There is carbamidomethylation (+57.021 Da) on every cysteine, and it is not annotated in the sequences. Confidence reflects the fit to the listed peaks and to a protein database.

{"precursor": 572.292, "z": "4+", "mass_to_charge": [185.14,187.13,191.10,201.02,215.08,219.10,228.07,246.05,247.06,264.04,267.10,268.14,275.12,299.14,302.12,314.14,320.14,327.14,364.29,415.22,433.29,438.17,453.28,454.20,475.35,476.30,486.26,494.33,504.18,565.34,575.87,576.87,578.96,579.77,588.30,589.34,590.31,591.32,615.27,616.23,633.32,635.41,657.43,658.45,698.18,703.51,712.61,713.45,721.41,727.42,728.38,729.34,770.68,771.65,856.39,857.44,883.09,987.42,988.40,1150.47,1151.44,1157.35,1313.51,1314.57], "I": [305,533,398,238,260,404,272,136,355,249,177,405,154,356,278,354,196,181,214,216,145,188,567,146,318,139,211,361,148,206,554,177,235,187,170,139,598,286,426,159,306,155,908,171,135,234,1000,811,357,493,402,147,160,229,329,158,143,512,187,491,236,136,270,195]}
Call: FATLAELVQYYMEHHGQLK[+8.0142]
Certainty: high
Not ruled out: nothing close
Modifications: a heavy SILAC label on K19; Molecular formula: C99[13C]6H156N24[15N]2O29S; Monoisotopic mass: 2285.1394 Da; Intensity explained: 55%; Bond coverage: 14 of 18; Protein: Tyrosine-protein phosphatase non-receptor type 11 (PTPN11, Q06124); Residues: 71-89; Neutral mass: 2285.139 Da; Residues whose order the peaks leave open: F1-A2, L7-V8, G16-Q17, L18-K19
Interpreted peaks:
y2+: 268.14
y4+: 453.28
y5+: 590.31
y6+: 727.42
y6++: 364.29
y7+: 856.39
y8+: 987.42
y8++: 494.33
y9+: 1150.47
y9++: 575.87
y10+: 1313.51
y10++: 657.43
y11++: 721.41
b2+: 219.10
b3+: 320.14
b4+: 433.29
b5+: 504.18
b6+: 633.32
y14-H2O++: 883.09
b2-H2O+: 201.02
b3-H2O+: 302.12
b4-H2O+: 415.22
b5-H2O+: 486.26
b6-H2O+: 615.27
a2+: 191.10
y4+ isotope: 454.20
y5+ isotope: 591.32
b6-H2O+ isotope: 616.23
y7+ isotope: 857.44
y8+ isotope: 988.40
y9+ isotope: 1151.44
y10+ isotope: 1314.57

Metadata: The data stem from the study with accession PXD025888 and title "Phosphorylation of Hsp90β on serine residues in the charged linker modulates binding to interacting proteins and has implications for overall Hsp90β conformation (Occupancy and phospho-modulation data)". The biological material was derived from Homo sapiens. Instrument = Orbitrap Fusion. Low-resolution MS/MS; allow 0.5 m/z on fragment masses.